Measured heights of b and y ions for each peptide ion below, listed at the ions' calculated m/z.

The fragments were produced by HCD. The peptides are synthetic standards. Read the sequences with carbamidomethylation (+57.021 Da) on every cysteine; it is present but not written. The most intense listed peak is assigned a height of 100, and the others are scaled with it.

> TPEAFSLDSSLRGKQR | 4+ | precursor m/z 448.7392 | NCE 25
199.108 [2] b(2)
311.186 [5] y(8)^3
328.150 [1] b(3)
349.528 [10] y(9)^3
379.243 [3] y(6)^2
387.223 [7] y(10)^3
399.187 [6] b(4)
416.234 [3] y(11)^3
422.759 [11] y(7)^2
466.275 [45] y(8)^2
523.789 [100] y(9)^2
546.256 [6] b(5)
564.301 [4] y(15)^3
580.331 [13] y(10)^2
623.847 [5] y(11)^2
633.288 [14] b(6)

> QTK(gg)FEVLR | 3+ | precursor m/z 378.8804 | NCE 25
175.119 [28] y(1)
194.139 [6] y(3)^2
230.114 [3] b(2)
288.203 [70] y(2)
332.195 [3] y(5)^2
387.271 [100] y(3)
453.264 [5] y(6)^2
472.251 [2] b(3)
503.788 [4] y(7)^2
516.314 [64] y(4)
663.382 [28] y(5)

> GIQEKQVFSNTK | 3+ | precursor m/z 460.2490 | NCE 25
147.113 [10] y(1)
171.113 [11] b(2)
225.121 [2] y(4)^2
248.160 [1] y(2)
298.656 [4] y(5)^2
299.171 [2] b(3)
342.687 [2] b(6)^2
362.203 [3] y(3)
392.222 [1] b(7)^2
412.219 [1] y(7)^2
428.214 [2] b(4)
449.235 [16] y(4)
476.267 [4] y(8)^2
540.788 [9] y(9)^2
556.309 [4] b(5)
596.304 [100] y(5)
604.817 [31] y(10)^2
684.367 [11] b(6)
695.372 [12] y(6)
783.436 [4] b(7)
823.431 [4] y(7)
951.526 [2] y(8)

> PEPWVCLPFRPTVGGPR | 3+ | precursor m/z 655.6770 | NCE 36
175.119 [6] y(1)
227.103 [18] b(2)
386.215 [2] y(4)
542.307 [20] y(10)^2
598.849 [13] y(11)^2
678.864 [53] y(12)^2
683.383 [10] y(7)
728.398 [71] y(13)^2
821.438 [54] y(14)^2
869.964 [100] y(15)^2
934.485 [6] y(16)^2
1083.606 [3] y(10)

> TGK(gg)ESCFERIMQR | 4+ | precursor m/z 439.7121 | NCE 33
159.076 [10] b(2)
175.119 [20] y(1)
303.178 [6] y(2)
352.205 [14] y(5)^2
380.520 [2] y(8)^3
401.214 [5] b(3)
416.727 [29] y(6)^2
434.218 [9] y(3)
490.261 [84] y(7)^2
530.257 [4] b(4)
533.257 [11] y(11)^3
547.302 [7] y(4)
570.276 [50] y(8)^2
613.792 [77] y(9)^2
678.313 [100] y(10)^2
799.382 [4] y(11)^2

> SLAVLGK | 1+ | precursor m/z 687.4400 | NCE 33
147.113 [16] y(1)
201.123 [25] b(2)
204.134 [27] y(2)
272.160 [100] b(3)
317.218 [65] y(3)
371.229 [52] b(4)
416.287 [21] y(4)
484.313 [7] b(5)
487.324 [13] y(5)

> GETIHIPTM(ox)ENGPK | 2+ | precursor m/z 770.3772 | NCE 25
244.166 [2] y(2)
288.119 [10] b(3)
301.187 [3] y(3)
401.203 [3] b(4)
415.230 [4] y(4)
538.262 [34] b(5)
544.273 [1] y(5)
570.279 [24] y(10)^2
626.821 [6] y(11)^2
651.346 [73] b(6)
677.345 [11] y(12)^2
792.356 [1] y(7)
889.408 [100] y(8)
1002.492 [24] y(9)
1125.525 [2] b(10)
1139.551 [16] y(10)
1239.567 [1] b(11)
1296.589 [2] b(12)

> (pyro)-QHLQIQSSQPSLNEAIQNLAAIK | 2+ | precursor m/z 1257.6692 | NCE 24
147.113 [4] y(1)
249.098 [2] b(2)
260.197 [9] y(2)
331.234 [21] y(3)
362.182 [6] b(3)
402.271 [19] y(4)
490.241 [39] b(4)
515.355 [6] y(5)
603.325 [45] b(5)
629.398 [12] y(6)
731.383 [41] b(6)
757.457 [19] y(7)
818.416 [17] b(7)
870.541 [7] y(8)
905.448 [10] b(8)
941.578 [9] y(9)
943.474 [1] b(17)^2
1000.495 [4] b(18)^2
1033.506 [82] b(9)
1057.037 [19] b(19)^2
1070.620 [6] y(10)
1077.082 [8] y(20)^2
1092.556 [10] b(20)^2
1128.074 [13] b(21)^2
1130.559 [1] b(10)
1133.624 [7] y(21)^2
1184.663 [20] y(11)
1217.591 [3] b(11)
1297.747 [5] y(12)
1330.675 [8] b(12)
1384.779 [4] y(13)
1444.718 [5] b(13)
1481.832 [100] y(14)
1573.760 [6] b(14)
1609.891 [10] y(15)
1644.798 [4] b(15)
1696.923 [9] y(16)
1757.882 [7] b(16)
1783.955 [16] y(17)
1885.940 [3] b(17)
1912.013 [9] y(18)

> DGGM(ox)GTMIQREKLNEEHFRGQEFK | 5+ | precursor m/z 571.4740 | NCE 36
147.113 [100] y(1)
173.056 [58] b(2)
230.077 [59] b(3)
294.181 [88] y(2)
350.182 [3] y(8)^3
377.113 [8] b(4)
393.196 [3] y(9)^3
423.224 [3] y(3)
456.240 [13] y(7)^2
474.225 [2] y(11)^3
524.770 [34] y(8)^2
554.618 [3] y(13)^3
589.291 [26] y(9)^2
608.304 [10] y(5)
649.666 [9] y(15)^3
653.812 [10] y(10)^2
692.352 [28] y(16)^3
710.834 [21] y(11)^2
730.047 [44] y(17)^3
767.376 [13] y(12)^2
773.727 [31] y(18)^3
807.409 [8] y(19)^3
826.417 [26] y(20)^3
911.473 [8] y(7)

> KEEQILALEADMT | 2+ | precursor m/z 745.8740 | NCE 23
120.066 [67] y(1)
251.106 [33] y(2)
527.793 [33] b(9)^2
566.213 [33] y(5)
620.825 [100] b(11)^2
628.330 [67] b(5)
741.414 [100] b(6)
812.451 [100] b(7)
925.535 [100] b(8)
1054.578 [67] b(9)
1240.642 [100] b(11)

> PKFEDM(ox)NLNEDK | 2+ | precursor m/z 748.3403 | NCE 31
147.113 [37] y(1)
226.155 [100] b(2)
262.140 [53] y(2)
373.223 [32] b(3)
502.266 [11] b(4)
505.225 [53] y(4)
617.293 [37] b(5)
618.309 [11] y(5)
699.814 [47] y(11)^2
732.352 [11] y(6)
879.388 [37] y(7)
994.415 [26] y(8)
1123.457 [26] y(9)
1234.541 [21] b(10)
1270.526 [89] y(10)
1349.568 [11] b(11)